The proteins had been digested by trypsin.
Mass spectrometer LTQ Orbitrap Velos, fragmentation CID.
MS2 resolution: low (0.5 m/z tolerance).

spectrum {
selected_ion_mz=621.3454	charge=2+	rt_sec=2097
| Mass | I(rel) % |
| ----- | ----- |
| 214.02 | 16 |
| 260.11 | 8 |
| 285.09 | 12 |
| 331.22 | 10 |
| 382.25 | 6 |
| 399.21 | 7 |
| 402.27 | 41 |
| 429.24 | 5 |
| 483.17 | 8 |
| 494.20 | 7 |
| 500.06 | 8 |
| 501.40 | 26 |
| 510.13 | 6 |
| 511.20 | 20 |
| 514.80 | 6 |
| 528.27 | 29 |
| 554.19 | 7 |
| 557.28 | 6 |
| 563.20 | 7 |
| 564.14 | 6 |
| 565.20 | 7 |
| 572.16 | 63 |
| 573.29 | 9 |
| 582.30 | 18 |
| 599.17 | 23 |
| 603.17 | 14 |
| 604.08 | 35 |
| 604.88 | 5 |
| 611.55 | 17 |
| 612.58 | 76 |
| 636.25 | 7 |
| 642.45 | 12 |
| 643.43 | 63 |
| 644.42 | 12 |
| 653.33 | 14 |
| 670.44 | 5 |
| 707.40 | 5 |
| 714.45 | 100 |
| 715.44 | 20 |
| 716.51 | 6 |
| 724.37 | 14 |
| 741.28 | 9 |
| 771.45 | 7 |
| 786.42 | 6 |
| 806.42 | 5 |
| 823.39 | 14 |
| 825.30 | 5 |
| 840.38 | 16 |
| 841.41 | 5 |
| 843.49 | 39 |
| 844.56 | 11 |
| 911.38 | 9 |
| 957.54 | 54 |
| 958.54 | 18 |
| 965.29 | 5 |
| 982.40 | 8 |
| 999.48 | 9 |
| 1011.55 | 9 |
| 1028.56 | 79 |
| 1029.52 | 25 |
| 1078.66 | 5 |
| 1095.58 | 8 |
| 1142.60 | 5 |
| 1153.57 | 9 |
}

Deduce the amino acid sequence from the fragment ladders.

Precursor m/z = 621.3454, charge = 2+, neutral mass = 1240.676 Da.

Start at 19.018 (water plus a proton) and follow the y series from the C-terminus:
y2 260.11: +241.09 = a gap that could be K/Q + L/I
y3 331.22: +71.11 = A
y4 402.27: +71.05 = A
y5 501.40: +99.13 = V
y7 643.43: +142.03 = maybe A + A
y8 714.45: +71.02 = A
y9 843.49: +129.04 = E
y10 957.54: +114.05 = N
y11 1028.56: +71.02 = A
y12 1142.60: +114.04 = N
Last y ion to MH+: 99.08 = V

b series, N-terminal end first, starting from the mass of a proton (1.007):
b2 214.02: +213.01 = a gap that could be G + R, or N + V
b3 285.09: +71.07 = A
b4 399.21: +114.12 = N
b5 528.27: +129.06 = E
b6 599.17: +70.90 = A
b7 670.44: +71.27 = A
b8 741.28: +70.84 = A
b9 840.38: +99.10 = V
b10 911.38: +71.00 = A
b11 982.40: +71.02 = A
b12 1095.58: +113.18 = L/I
Difference between MH+ less water and the last b ion: 128.09 = K/Q

Peptide: VNANEAAAVAALK | calculated mass: 1240.678 Da. Telling L from I or K from Q takes more than these masses.

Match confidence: confident
Assigned peaks:
214.02 → b2
260.11 → y2
285.09 → b3
331.22 → y3
382.25 → b4-NH3
399.21 → b4
402.27 → y4
501.40 → y5
510.13 → b5-H2O
511.20 → b5-NH3
514.80 → y11(2+)
528.27 → b5
572.16 → y12(2+) or y6
582.30 → b6-NH3
599.17 → b6
612.58 → precursor-H2O(2+)
643.43 → y7
644.42 → y7 iso1
653.33 → b7-NH3
670.44 → b7
714.45 → y8
715.44 → y8 iso1
724.37 → b8-NH3
741.28 → b8
823.39 → b9-NH3
840.38 → b9
841.41 → b9 iso1
843.49 → y9
844.56 → y9 iso1
911.38 → b10
957.54 → y10
958.54 → y10 iso1
982.40 → b11
1011.55 → y11-NH3
1028.56 → y11
1029.52 → y11 iso1
1078.66 → b12-NH3
1095.58 → b12
1142.60 → y12